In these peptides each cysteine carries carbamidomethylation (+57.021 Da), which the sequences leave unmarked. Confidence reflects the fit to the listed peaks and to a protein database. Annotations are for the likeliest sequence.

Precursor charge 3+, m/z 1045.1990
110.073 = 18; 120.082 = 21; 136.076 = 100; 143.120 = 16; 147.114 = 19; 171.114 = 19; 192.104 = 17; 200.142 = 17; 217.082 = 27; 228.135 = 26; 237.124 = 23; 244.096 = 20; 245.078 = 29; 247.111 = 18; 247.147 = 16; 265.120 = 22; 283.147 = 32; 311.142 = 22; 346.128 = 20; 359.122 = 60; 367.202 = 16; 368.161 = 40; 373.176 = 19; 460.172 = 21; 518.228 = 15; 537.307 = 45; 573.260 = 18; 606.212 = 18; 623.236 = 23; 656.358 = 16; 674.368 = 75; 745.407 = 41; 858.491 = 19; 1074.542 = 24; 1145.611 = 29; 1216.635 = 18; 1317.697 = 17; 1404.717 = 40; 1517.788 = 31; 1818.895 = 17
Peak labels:
110.073,imm H
120.082,imm F
136.076,imm Y
143.120,internal GL-CO
147.114,y1
171.114,internal GL
200.142,internal NI-CO
217.082,internal TD
228.135,internal NI
237.124,a2
244.096,internal EN
245.078,internal DE
247.111,b2-H2O
247.147,internal VF
265.120,b2
283.147,internal FY-CO
311.142,internal FY
346.128,internal TDE
359.122,internal DEN
367.202,y3
368.161,internal FYG
373.176,internal GLSD
460.172,internal TDEN
537.307,y5
606.212,b5-NH3
623.236,b5
674.368,y6
745.407,y7
858.491,y8
1145.611,y11
1216.635,y12
1317.697,y13
1404.717,y14
1517.788,y15
Putative peptide: YTDENIVFYGLSDVLSTAASEIAHGLGYK
Posterior probability: 99%
Other contenders: -
Modified residues: none
Chemical formula: C142H213N33O47
Precursor error: +14.7 ppm
Explained intensity: 90%
Bond coverage: 13 of 28
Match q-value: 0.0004
Measured neutral mass: 3132.575 Da
Stretches of unproven order: Y1-T2, D3-N5, I6-V14, A19-E21, G25-L26, G27-Y28

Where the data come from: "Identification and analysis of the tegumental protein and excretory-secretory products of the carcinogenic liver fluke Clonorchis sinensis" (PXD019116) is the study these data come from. Species listed for the study: Rattus norvegicus and Clonorchis sinensis. Proteins in urea lysis buffer were acetone precipitated, reduced, alkylated and trypsin digested, then desalted on Strata X SPE. NanoLC (EASY-nLC 1000, C18) coupled to an LTQ Orbitrap Elite, data-dependent top-20 HCD. Conditions of this sample: time: adult stage. Digestion protease: trypsin. Spectrometer: LTQ Orbitrap Elite.